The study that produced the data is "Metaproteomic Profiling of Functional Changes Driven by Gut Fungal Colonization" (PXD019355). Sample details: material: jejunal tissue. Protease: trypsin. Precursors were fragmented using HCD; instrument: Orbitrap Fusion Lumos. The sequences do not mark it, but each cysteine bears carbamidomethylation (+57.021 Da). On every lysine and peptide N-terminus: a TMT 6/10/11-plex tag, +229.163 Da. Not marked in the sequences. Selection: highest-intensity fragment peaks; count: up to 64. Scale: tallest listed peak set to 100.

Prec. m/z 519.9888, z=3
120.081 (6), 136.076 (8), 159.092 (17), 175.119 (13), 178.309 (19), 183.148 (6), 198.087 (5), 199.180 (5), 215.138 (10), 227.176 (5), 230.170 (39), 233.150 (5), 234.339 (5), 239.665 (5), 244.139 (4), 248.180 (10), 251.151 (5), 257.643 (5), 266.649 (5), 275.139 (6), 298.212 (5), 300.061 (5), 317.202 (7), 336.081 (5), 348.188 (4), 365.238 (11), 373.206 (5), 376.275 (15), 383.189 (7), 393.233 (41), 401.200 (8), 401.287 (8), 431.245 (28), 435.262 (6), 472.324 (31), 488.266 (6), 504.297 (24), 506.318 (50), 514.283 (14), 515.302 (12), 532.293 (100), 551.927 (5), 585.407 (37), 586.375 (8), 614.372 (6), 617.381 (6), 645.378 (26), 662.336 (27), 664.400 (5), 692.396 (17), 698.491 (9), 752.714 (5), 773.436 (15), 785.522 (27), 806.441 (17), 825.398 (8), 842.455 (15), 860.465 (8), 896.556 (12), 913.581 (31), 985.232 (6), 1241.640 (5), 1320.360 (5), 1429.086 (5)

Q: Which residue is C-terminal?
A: The residue is arginine (R).

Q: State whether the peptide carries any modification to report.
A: Nope.

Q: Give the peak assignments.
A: y(1) +R (175.119), y(3) +II (401.287), y(4) +A (472.324), y(5) +I (585.407), y(6) +I (698.491), y(7) +S (785.522), y(8) +Q (913.581), b(1) +S (317.202), b(2) +N (431.245), b(3) +T (532.293), b(4) +I (645.378), b(5) +Q (773.436), b(6) +S (860.465), y(8)-NH3 (896.556), b(3)-H2O (514.283), b(6)-H2O (842.455), a(3) (504.297), a(4) (617.381), internal II-CO (199.180), internal TI (215.138), internal II (227.176), internal IIA (298.212), tag ion (230.170)

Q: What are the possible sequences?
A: SNTIQSIIAIIR, probability 99%

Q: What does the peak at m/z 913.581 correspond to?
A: Ion: y(8). m/z: 913.581. Corresponds to the last 8 residues (QSIIAIIR), charge 1+.

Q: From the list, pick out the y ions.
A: y1, y3, y4, y5, y6, y7 and y8.

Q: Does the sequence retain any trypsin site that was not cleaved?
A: No site was missed.